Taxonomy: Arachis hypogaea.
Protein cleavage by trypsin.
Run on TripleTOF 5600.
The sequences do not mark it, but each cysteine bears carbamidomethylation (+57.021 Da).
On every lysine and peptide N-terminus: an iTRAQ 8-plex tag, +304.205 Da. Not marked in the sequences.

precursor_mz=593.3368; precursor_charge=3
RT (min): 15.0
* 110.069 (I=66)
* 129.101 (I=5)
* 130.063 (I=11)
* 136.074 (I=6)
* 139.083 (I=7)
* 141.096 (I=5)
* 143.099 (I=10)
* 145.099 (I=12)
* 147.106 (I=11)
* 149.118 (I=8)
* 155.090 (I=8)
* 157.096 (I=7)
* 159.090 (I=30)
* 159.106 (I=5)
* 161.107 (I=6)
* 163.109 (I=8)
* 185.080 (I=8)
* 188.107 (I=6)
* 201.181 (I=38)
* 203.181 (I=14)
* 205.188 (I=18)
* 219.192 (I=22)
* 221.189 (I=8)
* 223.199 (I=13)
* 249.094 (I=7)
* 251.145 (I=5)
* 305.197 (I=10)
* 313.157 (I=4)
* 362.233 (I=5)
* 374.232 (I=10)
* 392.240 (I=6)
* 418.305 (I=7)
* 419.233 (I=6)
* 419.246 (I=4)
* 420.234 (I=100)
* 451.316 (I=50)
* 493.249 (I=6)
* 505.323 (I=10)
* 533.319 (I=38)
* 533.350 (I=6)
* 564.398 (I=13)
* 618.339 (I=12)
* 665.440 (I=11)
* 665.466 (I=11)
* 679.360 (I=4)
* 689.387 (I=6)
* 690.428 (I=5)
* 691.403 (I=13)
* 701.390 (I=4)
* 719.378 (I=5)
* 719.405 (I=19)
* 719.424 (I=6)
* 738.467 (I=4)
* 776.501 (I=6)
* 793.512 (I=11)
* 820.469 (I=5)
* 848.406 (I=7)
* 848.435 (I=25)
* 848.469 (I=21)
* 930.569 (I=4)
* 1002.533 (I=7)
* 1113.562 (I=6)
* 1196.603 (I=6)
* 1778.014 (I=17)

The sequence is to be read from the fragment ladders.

A neutral mass of 1776.989 Da follows from the precursor at m/z 593.3368 with charge 3+.

y fragments, read from the C-terminus, starting with one water and one proton (19.018):
y1 451.316: +432.298 = K(+304.21)
y2 564.398: +113.082 = L/I
y3 665.440: +101.042 = T
y4 793.512: +128.072 = Q
y5 930.569: +137.057 = H
Delta (MH+ - last y): 847.43 = residues not identified by this step

With a proton (1.007) as the starting point, the b ladder from the N-terminus reads:
b1 420.234: +419.227 = D with the terminal +304.21
b2 533.319: +113.085 = L/I
b3 719.405: +186.086 = W
b4 848.435: +129.030 = E
b6 1113.562: +265.127 = a gap that fits H + Q (order open)
Step from the last b ion to MH+ less water: 646.42 = residues not identified by this step

Calculated mass 1776.998 Da; matched peptide DLWEHQTLK. Telling L from I takes more than these masses.

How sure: 0.99
Peak assignments: b1 at 420.23; immonium H at 110.07; y1 at 451.32; b2 at 533.32; immonium W at 159.09; b4 at 848.44; b3 at 719.41; y2 at 564.40; a3 at 691.40; y3 at 665.44; y4 at 793.51; a2 at 505.32; b5++ at 493.25; b6 at 1113.56; a1 at 392.24; b7-H2O at 1196.60; y5 at 930.57; b3-H2O at 701.39